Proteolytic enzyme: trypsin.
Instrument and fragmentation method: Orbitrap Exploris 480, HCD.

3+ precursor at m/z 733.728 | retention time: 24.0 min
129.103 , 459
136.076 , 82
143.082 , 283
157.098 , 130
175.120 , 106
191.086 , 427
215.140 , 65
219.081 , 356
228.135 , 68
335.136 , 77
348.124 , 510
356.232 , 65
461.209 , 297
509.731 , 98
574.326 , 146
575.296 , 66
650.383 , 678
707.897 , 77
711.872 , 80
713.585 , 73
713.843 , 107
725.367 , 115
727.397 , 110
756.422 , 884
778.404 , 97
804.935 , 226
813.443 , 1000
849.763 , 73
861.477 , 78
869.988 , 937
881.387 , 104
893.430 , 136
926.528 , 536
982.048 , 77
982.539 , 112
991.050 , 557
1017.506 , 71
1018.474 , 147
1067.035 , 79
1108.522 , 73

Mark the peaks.
* 175.120 = y1
* 191.086 = a2
* 215.140 = internal LT
* 219.081 = b2
* 228.135 = internal LN
* 348.124 = b3
* 461.209 = b4
* 575.296 = y5
* 650.383 = y11++
* 707.897 = y12++
* 756.422 = y13++
* 804.935 = y14-NH3++
* 813.443 = y14++
* 861.477 = y15-NH3++
* 869.988 = y15++
* 926.528 = y16++
* 982.048 = y17-H2O++
* 982.539 = y17-NH3++
* 991.050 = y17++

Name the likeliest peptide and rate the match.
* SMELLNPDVRKEVLTGQNR: 0.99

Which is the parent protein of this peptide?
Glucose-1-phosphate adenylyltransferase (DEACI_0809, A0A8S0WHL3), residues 263 to 281.

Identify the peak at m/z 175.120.
The ion observed at m/z 175.120 is y1. It represents the last residue (R), charge 1+.

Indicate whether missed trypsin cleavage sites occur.
The missed-cleavage count is 2, with no cut after R10 and K11.

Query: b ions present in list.
b2, b3 and b4.